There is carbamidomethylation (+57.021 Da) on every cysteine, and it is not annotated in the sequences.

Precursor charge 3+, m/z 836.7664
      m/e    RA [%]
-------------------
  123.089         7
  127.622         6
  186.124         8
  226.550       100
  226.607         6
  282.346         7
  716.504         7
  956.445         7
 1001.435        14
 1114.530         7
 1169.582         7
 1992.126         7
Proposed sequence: LGKPNEMADIVLLLASNGYM[+15.9949]TNK (60%)
Annotation: y9 1001.435; y10 1114.530; b9 956.445; y21^2 1169.582

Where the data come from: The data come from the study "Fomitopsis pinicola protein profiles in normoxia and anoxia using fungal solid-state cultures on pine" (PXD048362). Sampled organism(s): Fomitopsis pinicola. The protein sample was treated with trypsin for digestion. Run on Orbitrap Exploris 480.